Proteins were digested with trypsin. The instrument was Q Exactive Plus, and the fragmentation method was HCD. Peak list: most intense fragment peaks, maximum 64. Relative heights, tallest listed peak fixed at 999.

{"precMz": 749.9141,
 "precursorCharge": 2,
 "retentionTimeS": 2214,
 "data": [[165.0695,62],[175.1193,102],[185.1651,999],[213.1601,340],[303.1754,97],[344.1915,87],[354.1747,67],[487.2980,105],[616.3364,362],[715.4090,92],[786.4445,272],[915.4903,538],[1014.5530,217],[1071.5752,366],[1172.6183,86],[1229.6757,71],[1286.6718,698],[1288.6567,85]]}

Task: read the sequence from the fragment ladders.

Neutral mass 1497.814 Da (precursor m/z 749.9141, 2+).

Start at 19.018 (water plus a proton) and follow the y series from the C-terminus:
y1 175.1193: +156.1015 = R
y2 303.1754: +128.0561 = Q
y4 487.2980: +184.1226 = a gap consistent with A + L/I
y5 616.3364: +129.0384 = E
y6 715.4090: +99.0726 = V
y7 786.4445: +71.0355 = A
y8 915.4903: +129.0458 = E
y9 1014.5530: +99.0627 = V
y10 1071.5752: +57.0222 = G
y11 1172.6183: +101.0431 = T
y ion 1286.6718: +114.0535 = perhaps N, or G + G
Remainder from the last y ion to MH+: 212.15 = a gap consistent with L/I + V

From these steps alone: <212.15><114.0535>TGVEAVE<184.1226>QR.

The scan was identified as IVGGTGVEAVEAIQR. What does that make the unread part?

212.15 = IV (calculated 212.152)
114.0535 = GG (calculated 114.043)
184.1226 = AI (calculated 184.121)
The peptide's calculated mass is 1497.815 Da.

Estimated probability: 99%
Peak identities: y1 at 175.1193; a2 at 185.1651; b2 at 213.1601; y2 at 303.1754; y4 at 487.2980; y5 at 616.3364; y6 at 715.4090; y7 at 786.4445; y8 at 915.4903; y9 at 1014.5530; y10 at 1071.5752; y11 at 1172.6183; y13 at 1286.6718